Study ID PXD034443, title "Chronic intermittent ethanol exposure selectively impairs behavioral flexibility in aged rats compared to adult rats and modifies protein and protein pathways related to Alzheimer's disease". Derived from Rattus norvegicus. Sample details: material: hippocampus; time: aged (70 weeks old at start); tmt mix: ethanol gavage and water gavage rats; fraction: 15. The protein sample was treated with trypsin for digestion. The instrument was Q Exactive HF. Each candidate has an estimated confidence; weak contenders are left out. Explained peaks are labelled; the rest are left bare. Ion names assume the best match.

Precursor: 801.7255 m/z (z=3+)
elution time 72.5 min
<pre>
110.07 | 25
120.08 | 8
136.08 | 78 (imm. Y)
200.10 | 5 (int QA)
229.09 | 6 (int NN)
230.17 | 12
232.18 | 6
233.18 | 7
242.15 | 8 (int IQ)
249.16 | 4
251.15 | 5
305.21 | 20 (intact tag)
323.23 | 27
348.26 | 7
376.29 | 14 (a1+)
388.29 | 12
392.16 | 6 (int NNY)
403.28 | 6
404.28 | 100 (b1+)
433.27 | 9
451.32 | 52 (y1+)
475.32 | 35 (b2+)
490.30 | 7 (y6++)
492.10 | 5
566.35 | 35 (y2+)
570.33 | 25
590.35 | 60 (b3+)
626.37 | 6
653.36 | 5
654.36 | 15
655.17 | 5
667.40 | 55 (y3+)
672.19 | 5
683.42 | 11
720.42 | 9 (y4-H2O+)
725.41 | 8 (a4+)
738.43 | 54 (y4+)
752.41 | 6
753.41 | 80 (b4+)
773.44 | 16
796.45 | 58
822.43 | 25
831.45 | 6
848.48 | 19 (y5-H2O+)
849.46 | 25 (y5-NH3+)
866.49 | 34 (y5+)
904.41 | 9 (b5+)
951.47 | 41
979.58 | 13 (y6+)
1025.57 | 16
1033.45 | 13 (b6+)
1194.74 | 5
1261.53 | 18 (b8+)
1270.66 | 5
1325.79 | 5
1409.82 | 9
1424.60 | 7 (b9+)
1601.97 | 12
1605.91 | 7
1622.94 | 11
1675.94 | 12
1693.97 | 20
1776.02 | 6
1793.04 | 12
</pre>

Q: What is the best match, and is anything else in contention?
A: [TMTpro]-VADYC[Trioxidation]ENNYIQATDK[TMTpro] [0.90]

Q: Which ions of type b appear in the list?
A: b1, b2, b3, b4, b5, b6, b8 and b9.